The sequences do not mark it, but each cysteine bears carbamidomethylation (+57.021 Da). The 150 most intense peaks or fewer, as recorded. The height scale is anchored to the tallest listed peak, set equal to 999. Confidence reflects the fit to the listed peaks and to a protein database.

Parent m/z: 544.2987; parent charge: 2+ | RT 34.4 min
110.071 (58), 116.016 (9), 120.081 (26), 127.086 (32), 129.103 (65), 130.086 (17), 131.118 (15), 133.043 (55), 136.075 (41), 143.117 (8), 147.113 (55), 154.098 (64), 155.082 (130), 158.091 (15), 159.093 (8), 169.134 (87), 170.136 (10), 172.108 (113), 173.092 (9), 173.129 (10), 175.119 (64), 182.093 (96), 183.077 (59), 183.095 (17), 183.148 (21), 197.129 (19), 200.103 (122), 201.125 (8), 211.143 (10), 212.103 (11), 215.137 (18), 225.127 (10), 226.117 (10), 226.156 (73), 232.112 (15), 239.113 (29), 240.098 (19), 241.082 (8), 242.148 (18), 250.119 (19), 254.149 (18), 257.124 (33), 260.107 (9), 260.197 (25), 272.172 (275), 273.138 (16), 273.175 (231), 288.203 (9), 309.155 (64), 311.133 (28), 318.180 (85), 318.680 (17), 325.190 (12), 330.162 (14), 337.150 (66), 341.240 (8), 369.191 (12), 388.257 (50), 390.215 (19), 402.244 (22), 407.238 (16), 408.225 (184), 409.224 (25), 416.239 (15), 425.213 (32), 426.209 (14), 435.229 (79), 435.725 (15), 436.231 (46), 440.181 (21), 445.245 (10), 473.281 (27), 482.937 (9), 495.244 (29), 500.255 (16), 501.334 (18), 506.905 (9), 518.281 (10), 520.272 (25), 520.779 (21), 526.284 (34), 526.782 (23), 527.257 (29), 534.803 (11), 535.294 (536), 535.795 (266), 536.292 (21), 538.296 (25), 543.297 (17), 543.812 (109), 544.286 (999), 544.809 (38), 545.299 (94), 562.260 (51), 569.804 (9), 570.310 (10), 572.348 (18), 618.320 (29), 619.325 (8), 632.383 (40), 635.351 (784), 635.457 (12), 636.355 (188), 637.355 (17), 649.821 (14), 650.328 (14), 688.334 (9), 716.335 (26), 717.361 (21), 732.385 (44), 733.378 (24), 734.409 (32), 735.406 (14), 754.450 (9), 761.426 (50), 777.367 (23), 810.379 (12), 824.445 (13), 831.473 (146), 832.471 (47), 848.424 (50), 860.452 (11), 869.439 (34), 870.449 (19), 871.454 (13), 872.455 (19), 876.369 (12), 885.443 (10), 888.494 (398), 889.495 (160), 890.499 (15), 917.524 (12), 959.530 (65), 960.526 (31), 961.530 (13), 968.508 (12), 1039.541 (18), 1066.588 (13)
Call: QAGPVPLSYR, 0.99
Precursor mass error: +0.6 ppm
Matched intensity: 50%
Backbone bonds with an ion: 7 of 9
Source protein: Mannosyl-oligosaccharide glucosidase (Mogs, Q80UM7)
Location: 549-558
Taxon: Mus musculus
Measured neutral mass: 1086.583 Da
Residues whose order the peaks leave open: P4-V5, S8-Y9
Ion assignments: 127.086 internal GP-28, 136.075 immonium Y, 155.082 internal GP, 158.091 y1-17, 169.134 internal PV-28, 170.136 internal PV-28 iso1, 172.108 a2, 173.129 internal LS-28, 175.119 y1, 182.093 b2-18, 183.077 b2-17, 183.095 b2-18 iso1, 183.148 internal PL-28, 197.129 internal PV, 200.103 b2, 201.125 internal LS, 211.143 internal PL, 226.117 internal AGP, 239.113 b3-18, 240.098 b3-17, 254.149 internal GPV, 257.124 b3, 318.180 y5^2+, 318.680 y5^2+ iso1, 337.150 b4-17, 407.238 y7-18^2+, 416.239 y7^2+, 425.213 y3, 535.294 precursor-18^2+, 535.795 precursor-18^2+ iso1, 536.292 precursor-18^2+ iso2, 538.296 y4, 618.320 y5-17, 619.325 y5-17 iso1, 635.351 y5, 636.355 y5 iso1, 637.355 y5 iso2, 831.473 y7, 832.471 y7 iso1, 888.494 y8, 889.495 y8 iso1, 890.499 y8 iso2, 959.530 y9, 960.526 y9 iso1, 961.530 y9 iso2

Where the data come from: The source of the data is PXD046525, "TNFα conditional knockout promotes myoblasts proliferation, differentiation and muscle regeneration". Sample organism: Mus musculus. Sample conditions: material: primary myoblasts; genotype: floxed control (Tnf flox); time: 2 days differentiation; extract: nuclear protein fraction. The sample was digested using trypsin. Instrument: Orbitrap Exploris 480; fragmentation: HCD.